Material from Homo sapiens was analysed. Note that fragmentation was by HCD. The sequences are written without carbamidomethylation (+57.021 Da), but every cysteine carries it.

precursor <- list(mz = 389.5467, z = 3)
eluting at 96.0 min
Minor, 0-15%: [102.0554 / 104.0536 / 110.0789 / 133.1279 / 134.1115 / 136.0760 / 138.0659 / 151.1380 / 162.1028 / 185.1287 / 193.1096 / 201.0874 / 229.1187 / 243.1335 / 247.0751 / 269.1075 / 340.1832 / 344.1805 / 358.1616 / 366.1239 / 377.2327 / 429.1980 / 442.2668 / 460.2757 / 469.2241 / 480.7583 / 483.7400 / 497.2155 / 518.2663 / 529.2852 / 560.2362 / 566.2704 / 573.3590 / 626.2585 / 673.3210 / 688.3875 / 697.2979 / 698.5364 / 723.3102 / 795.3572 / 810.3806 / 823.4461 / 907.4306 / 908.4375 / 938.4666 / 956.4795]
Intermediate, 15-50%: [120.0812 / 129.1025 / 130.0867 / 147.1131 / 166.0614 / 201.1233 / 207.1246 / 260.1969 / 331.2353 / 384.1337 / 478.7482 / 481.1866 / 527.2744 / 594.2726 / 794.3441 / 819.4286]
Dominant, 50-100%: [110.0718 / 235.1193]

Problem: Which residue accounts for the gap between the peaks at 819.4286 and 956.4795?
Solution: Here the gap is 137.0509, a match for histidine (H) with its residue mass of 137.0589.

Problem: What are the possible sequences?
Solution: IPHMDIEALK 99%

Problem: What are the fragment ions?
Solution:
immonium E: 102.0554
immonium M: 104.0536
immonium H: 110.0718
y1-H2O: 129.1025
y1-NH3: 130.0867
y1: 147.1131
y2: 260.1969
y3: 331.2353
int DIE: 358.1616
int HMD: 384.1337
int DIEA: 429.1980
y4-H2O: 442.2668
y4: 460.2757
y8(2+): 478.7482
int PHMD: 481.1866
int HMDI: 497.2155
y9-H2O(2+): 518.2663
y9(2+): 527.2744
y5: 573.3590
b5: 594.2726
y6: 688.3875
int PHMDIE: 723.3102
y7: 819.4286
b8: 907.4306
b8 13C: 908.4375
y8-H2O: 938.4666
y8: 956.4795

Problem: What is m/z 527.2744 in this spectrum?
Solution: The annotation at m/z 527.2744 is y9(2+), which stands for the last 9 residues (PHMDIEALK), charge 2+.

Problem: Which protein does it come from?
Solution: Large ribosomal subunit protein uL1 (RPL10A, P62906), residues 82 to 91.